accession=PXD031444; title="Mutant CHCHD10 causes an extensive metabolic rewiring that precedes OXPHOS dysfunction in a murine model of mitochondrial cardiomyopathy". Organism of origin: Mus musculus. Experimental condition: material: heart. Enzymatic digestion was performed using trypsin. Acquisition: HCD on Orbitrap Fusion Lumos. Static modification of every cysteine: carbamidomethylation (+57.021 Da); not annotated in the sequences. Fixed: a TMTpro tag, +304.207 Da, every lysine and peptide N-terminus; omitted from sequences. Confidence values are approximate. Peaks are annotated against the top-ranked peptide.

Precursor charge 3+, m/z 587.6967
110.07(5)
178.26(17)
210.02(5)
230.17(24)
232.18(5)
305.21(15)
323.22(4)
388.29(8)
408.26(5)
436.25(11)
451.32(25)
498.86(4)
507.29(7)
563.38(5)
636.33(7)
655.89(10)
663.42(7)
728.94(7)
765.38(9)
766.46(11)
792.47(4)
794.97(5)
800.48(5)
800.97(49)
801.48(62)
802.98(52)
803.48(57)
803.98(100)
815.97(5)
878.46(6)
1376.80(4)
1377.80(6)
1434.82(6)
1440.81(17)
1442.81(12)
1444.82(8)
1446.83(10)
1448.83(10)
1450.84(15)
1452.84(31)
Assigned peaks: y1 +K at 451.32 | y3++ +LK at 498.86 | y4++ +E at 563.38 | y6++ +AE at 663.42 | b1 +M at 436.25 | b2 +A at 507.29 | b3 +E at 636.33 | b4 +E at 765.38 | b5 +L at 878.46 | b6++ +K at 655.89 | a1 at 408.26 | whole tag at 305.21
Peptide call: MAEELKK 90%
PTMs: only the fixed ones; Formula: C60[13C]21H140N12[15N]6O21S; Calculated mass: 1760.0688 Da; Precursor error: -0.3 ppm; Intensity explained: 17%; Bonds covered: 6 of 6; Residues the ladder does not order: none